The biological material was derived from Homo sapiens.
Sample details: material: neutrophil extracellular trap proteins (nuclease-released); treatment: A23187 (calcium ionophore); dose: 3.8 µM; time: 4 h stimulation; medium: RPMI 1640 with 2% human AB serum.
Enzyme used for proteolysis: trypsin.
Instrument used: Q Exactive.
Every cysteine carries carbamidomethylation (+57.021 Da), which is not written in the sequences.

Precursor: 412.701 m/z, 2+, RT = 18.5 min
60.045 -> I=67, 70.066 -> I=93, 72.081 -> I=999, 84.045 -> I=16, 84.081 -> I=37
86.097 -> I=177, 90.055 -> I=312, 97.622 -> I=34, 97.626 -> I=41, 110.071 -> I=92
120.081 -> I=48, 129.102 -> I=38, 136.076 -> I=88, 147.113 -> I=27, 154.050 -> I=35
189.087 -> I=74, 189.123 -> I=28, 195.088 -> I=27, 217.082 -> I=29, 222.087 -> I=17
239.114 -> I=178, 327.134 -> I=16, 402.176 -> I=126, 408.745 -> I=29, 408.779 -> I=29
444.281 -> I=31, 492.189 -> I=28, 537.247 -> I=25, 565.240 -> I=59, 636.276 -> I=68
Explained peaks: 90.055 (y1), 189.123 (y2), 239.114 (b2), 402.176 (b3), 565.240 (b4), 636.276 (b5), 537.247 (a4), 327.134 (internal YY), 72.081 (immonium V), 110.071 (immonium H), 136.076 (immonium Y)
Ranking: {"THYYAVA": "firm"}
Elemental formula: C39H53N9O11 | Calculated monoisotopic mass: 823.3865 Da | Matched intensity: 69% | Bond coverage: 5 of 6